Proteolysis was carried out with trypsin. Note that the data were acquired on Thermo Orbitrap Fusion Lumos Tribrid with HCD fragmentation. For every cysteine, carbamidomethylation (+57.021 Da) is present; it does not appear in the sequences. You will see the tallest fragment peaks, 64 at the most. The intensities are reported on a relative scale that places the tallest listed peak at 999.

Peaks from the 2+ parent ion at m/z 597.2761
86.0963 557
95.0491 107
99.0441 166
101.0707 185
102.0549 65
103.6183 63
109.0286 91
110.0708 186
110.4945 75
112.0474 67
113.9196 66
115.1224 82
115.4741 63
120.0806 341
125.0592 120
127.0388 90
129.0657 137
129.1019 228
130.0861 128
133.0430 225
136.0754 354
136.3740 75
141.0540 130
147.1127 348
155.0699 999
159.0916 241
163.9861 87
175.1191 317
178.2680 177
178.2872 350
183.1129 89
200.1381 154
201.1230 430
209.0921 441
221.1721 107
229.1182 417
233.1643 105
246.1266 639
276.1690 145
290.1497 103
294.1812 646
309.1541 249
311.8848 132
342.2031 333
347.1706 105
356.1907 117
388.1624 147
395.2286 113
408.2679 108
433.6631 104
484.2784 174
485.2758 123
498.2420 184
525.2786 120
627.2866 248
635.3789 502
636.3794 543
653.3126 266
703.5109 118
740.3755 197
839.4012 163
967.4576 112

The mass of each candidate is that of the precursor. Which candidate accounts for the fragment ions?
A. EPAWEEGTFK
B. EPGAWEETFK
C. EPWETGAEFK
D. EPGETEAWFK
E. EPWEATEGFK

EPGAWEETFK, labeled B.

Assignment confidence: 99%
Ions assigned:
294.1812  y2
209.0921  b2-H2O
147.1127  y1
120.0806  imm(F)
653.3126  y5
159.0916  imm(W)
129.1019  y1-H2O
839.4012  y6
276.1690  y2-H2O
130.0861  y1-NH3
395.2286  y3
967.4576  y8
102.0549  a1